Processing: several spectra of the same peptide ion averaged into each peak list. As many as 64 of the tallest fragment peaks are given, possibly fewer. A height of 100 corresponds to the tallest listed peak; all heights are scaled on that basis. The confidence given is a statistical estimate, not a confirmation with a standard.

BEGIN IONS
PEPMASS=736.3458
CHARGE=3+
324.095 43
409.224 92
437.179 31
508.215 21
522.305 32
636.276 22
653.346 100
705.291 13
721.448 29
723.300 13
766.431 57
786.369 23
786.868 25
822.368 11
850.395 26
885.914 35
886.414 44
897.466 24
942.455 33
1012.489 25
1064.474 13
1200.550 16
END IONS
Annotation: 409.224 = y3+ +PHR; 522.305 = y4+ +I; 653.346 = y5+ +M; 766.431 = y6+ +I; 897.466 = y7+ +M; 1012.489 = y8+ +D; 1200.550 = y10+ +GM; 786.369 = y14++; 850.395 = y15++ +Q; 885.914 = y16++ +A; 942.455 = y17++ +I; 324.095 = b2+ +YC[+57.0215]; 437.179 = b3+ +I; 508.215 = b4+ +A; 636.276 = b5+ +Q; 723.300 = b6+ +S; 822.368 = b7+ +V; 1064.474 = b10+ +NAG; 705.291 = b6-H2O+; 786.868 = y14++ M+1; 886.414 = y16++ M+1
Sequence: YC[+57.0215]IAQSVNAGMDMIMIPHR
Certainty: confident
Competing matches: n/a
Monoisotopic mass: 2206.0156 Da; Intensity explained: 96%; Bonds covered: 14 of 18

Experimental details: Taxonomy: Zea mays. Fragmentation | CID.